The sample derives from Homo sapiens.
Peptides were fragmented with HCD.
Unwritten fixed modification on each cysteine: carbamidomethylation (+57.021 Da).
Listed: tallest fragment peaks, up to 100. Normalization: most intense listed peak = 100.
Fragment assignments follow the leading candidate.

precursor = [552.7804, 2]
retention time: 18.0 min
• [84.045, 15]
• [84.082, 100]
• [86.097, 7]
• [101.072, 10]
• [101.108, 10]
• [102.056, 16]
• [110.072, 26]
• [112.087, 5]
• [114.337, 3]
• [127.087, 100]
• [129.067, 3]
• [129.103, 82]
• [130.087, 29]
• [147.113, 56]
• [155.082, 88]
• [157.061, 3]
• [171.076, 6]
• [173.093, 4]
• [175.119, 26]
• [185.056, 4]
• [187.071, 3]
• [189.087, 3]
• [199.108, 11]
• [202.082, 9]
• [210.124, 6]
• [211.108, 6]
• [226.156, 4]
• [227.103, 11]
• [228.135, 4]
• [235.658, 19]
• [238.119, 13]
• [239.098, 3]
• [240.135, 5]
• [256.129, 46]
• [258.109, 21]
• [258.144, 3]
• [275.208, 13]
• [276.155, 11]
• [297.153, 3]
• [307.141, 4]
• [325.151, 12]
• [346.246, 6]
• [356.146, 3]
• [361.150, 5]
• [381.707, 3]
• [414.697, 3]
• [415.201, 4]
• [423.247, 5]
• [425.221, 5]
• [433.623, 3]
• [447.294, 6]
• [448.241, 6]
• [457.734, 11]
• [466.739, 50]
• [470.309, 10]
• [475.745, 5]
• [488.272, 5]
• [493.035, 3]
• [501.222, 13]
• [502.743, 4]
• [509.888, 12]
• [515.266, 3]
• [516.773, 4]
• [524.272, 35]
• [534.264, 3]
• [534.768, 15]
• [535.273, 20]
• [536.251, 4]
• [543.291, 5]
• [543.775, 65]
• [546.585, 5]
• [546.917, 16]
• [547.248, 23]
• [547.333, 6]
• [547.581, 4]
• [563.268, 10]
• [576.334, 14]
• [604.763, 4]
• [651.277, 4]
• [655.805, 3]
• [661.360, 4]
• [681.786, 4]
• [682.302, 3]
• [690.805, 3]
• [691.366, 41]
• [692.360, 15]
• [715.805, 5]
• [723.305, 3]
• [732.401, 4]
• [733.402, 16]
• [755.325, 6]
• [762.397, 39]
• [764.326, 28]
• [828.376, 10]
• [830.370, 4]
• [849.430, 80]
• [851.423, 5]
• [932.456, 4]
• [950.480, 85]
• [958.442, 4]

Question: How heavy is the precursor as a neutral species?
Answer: Using (m/z − 1.00728) × 2, the mass is 1103.546 Da.

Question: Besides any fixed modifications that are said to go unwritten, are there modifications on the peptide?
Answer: No.

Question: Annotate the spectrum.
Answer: 84.045 E-H2O immonium, 84.082 K-NH3 immonium, 101.108 K immonium, 102.056 E immonium, 127.087 a2, 129.103 y1-H2O, 130.087 y1-NH3, 147.113 y1, 155.082 b2, 171.076 internal TS-H2O, 173.093 internal TA, 187.071 internal AD, 189.087 internal TS, 199.108 internal PT, 228.135 a3, 238.119 b3-H2O, 256.129 b3, 275.208 y2, 325.151 b4-H2O, 346.246 y3, 381.707 y7^2, 425.221 y8^2, 447.294 y4, 466.739 y9-H2O^2, 475.745 y9^2, 515.266 y10-H2O^2, 524.272 y10^2, 543.775 precursor-H2O^2, 576.334 y5, 691.366 y6, 762.397 y7, 849.430 y8, 932.456 y9-H2O, 950.480 y9, 958.442 b10

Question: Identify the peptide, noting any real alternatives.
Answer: GPTSADETAKK, probability 99%